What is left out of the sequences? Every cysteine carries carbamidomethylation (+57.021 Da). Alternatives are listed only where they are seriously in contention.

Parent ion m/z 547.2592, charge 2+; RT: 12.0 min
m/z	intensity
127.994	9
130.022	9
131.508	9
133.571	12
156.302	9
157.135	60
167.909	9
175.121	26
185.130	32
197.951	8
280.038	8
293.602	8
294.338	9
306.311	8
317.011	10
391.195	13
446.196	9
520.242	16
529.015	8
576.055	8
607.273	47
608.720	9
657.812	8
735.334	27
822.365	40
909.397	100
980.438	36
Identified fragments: 175.121 -> y1 | 391.195 -> y3 | 520.242 -> y4 | 607.273 -> y5 | 735.334 -> y6 | 822.365 -> y7 | 909.397 -> y8 | 980.438 -> y9 | 185.130 -> b2 | 446.196 -> y8-H2O++ | 157.135 -> a2
Proposed peptide: LASSQSESER [0.99]
Modified residues: none; Chemical formula: C42H72N14O20; Theoretical neutral mass: 1092.5047 Da; Intensity explained: 74%; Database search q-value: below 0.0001; Precursor neutral mass: 1092.504 Da; Residues whose order the peaks leave open: S8-E9

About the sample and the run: Sample source (organism): Trichoplusia ni. Recorded for this sample: strain: High Five cells; material: purified recombinant human UBR4/KCMF1/CALM1 complex with copurified insect proteins; extract: HisTrap affinity and size-exclusion purification. Proteins were proteolysed with trypsin. Recorded with HCD fragmentation (instrument: Orbitrap Exploris 480).